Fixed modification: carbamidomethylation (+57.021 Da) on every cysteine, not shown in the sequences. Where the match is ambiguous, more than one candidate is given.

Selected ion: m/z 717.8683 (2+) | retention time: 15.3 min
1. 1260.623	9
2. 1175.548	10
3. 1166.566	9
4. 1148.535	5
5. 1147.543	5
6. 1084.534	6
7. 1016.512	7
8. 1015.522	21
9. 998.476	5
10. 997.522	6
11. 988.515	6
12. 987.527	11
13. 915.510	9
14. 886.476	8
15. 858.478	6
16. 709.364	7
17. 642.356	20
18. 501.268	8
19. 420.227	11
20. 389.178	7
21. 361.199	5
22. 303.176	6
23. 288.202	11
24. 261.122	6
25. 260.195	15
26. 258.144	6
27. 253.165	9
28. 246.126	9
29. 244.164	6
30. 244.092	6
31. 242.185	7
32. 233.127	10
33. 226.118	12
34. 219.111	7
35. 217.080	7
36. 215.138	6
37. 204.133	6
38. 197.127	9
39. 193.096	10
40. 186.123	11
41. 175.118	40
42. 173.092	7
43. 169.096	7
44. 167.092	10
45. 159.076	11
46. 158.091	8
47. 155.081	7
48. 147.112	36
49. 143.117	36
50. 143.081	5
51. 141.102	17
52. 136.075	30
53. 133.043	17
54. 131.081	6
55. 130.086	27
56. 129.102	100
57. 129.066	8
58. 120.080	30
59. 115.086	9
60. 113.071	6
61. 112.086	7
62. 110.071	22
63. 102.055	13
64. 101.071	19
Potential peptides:
1. RVVEGTPFECLK 90%
Mods: only the fixed ones | Chemical formula: C63H103N17O19S | Precursor mass error: -8.1 ppm | Share of listed intensity explained: 44% | Bonds covered: 5 of 11 | Precursor neutral mass: 1433.722 Da | Residues the ladder does not order: R1-T6, P7-F8
Annotated peaks:
ion	m/z
imm(E)	102.055
imm(R-NH3)	112.086
imm(F)	120.080
y1-H2O	129.102
y1-NH3	130.086
imm(C(cam))	133.043
y1	147.112
y2-H2O	242.185
y2	260.195
b7-H2O²⁺	361.199
y3	420.227
b6	642.356
parent-NH3²⁺	709.364
a8	858.478
b8	886.476
a9	987.527
b9	1015.522
b10	1175.548
y11-H2O	1260.623

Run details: Peptides were generated by digestion with trypsin. Measured on Q Exactive HF (HCD).